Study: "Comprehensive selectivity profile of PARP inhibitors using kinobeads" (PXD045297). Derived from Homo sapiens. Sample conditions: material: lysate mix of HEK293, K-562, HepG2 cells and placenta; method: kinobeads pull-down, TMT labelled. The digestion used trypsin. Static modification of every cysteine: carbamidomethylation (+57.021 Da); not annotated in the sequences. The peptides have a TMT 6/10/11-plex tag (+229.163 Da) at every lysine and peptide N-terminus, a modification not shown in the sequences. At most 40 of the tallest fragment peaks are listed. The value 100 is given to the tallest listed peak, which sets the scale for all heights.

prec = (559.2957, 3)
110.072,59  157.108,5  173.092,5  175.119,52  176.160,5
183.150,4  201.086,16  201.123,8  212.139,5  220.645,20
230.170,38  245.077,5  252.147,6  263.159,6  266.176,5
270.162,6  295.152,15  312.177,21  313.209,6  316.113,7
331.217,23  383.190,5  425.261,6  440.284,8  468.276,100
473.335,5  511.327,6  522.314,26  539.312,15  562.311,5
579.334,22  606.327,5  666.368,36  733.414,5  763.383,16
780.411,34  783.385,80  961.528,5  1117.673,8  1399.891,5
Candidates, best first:
1) THAEDLNSGPLHR | 99%
Modifications: only the fixed ones | Chemical formula: C68[13C]4H115N22[15N]O23 | Theoretical neutral mass: 1674.8641 Da | Precursor error: +0.7 ppm | Share of listed intensity explained: 85% | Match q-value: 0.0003 | Protein: Tyrosine-protein kinase Fer (FER, P16591) | Taxon: Homo sapiens | Order not shown by the fragments: E4-D5
Peaks accounted for:
110.072,59[imm. H]  157.108,5[y1-H2O]  173.092,5[internal-AE-CO]  175.119,52[y1]  176.160,5[?]
183.150,4[?]  201.086,16[internal-AE]  201.123,8[?]  212.139,5[?]  220.645,20[?]
230.170,38[cleaved tag]  245.077,5[internal-ED]  252.147,6[?]  263.159,6[?]  266.176,5[?]
270.162,6[b3++]  295.152,15[y2-NH3]  312.177,21[y2]  313.209,6[?]  316.113,7[internal-AED]
331.217,23[b1]  383.190,5[b5-H2O++]  425.261,6[y3]  440.284,8[a2]  468.276,100[b2]
473.335,5[?]  511.327,6[?]  522.314,26[y4]  539.312,15[b3]  562.311,5[y5-NH3]
579.334,22[y5]  606.327,5[?]  666.368,36[y6]  733.414,5[?]  763.383,16[y7-NH3]
780.411,34[y7]  783.385,80[b5]  961.528,5[?]  1117.673,8[?]  1399.891,5[?]